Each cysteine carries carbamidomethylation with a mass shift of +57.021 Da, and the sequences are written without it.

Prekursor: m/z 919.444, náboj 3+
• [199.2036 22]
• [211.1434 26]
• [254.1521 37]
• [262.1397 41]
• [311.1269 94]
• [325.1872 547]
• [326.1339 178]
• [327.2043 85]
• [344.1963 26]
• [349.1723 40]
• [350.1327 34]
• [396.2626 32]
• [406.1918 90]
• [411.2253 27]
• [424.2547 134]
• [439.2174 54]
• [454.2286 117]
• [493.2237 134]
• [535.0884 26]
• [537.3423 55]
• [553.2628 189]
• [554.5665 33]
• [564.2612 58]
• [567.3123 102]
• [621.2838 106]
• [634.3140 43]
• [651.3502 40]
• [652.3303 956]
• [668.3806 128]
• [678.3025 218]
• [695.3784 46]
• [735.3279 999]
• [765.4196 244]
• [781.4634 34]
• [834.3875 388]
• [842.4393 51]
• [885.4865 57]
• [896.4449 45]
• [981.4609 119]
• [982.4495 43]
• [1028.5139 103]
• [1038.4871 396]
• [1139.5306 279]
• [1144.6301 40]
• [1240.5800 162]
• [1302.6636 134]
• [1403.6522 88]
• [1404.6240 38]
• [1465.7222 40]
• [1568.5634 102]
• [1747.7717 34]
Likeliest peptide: (+42.01)-GEPLNVLMIGTGEYTTGFVGGGASGSDK
P(correct): 99%
Also possible: nothing close
Calculated monoisotopic mass: 2755.3011 Da
Explained intensity: 85%
Identified fragments:
• [199.2036 22] <?>
• [211.1434 26] <internal PL>
• [254.1521 37] <?>
• [262.1397 41] <y2>
• [311.1269 94] <?>
• [325.1872 547] <internal PLN>
• [326.1339 178] <b3>
• [327.2043 85] <internal LNV>
• [344.1963 26] <?>
• [349.1723 40] <y3>
• [350.1327 34] <internal GEY>
• [396.2626 32] <?>
• [406.1918 90] <y4>
• [411.2253 27] <a4>
• [424.2547 134] <internal PLNV>
• [439.2174 54] <b4>
• [454.2286 117] <internal EPLN>
• [493.2237 134] <y5>
• [535.0884 26] <?>
• [537.3423 55] <internal PLNVL>
• [553.2628 189] <b5>
• [554.5665 33] <?>
• [564.2612 58] <y6>
• [567.3123 102] <?>
• [621.2838 106] <y7>
• [634.3140 43] <b6-H2O>
• [651.3502 40] <?>
• [652.3303 956] <b6>
• [668.3806 128] <internal PLNVLM>
• [678.3025 218] <y8>
• [695.3784 46] <?>
• [735.3279 999] <y9>
• [765.4196 244] <b7>
• [781.4634 34] <?>
• [834.3875 388] <y10>
• [842.4393 51] <?>
• [885.4865 57] <?>
• [896.4449 45] <b8>
• [981.4609 119] <y11>
• [982.4495 43] <?>
• [1028.5139 103] <?>
• [1038.4871 396] <y12>
• [1139.5306 279] <y13>
• [1144.6301 40] <?>
• [1240.5800 162] <y14>
• [1302.6636 134] <?>
• [1403.6522 88] <y15>
• [1404.6240 38] <?>
• [1465.7222 40] <?>
• [1568.5634 102] <?>
• [1747.7717 34] <y19>

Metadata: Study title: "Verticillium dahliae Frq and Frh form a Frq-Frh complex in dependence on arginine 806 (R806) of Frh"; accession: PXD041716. Species of origin: Verticillium dahliae JR2. Sample details: strain: JR2; material: mycelium; medium: simulated xylem medium; time: 2 days; extract: GFP pull-down eluate. The proteins had been digested by trypsin. Mass spectrometer: Q Exactive HF. Fragments with a clear isotope pattern were recalculated as singly charged ions.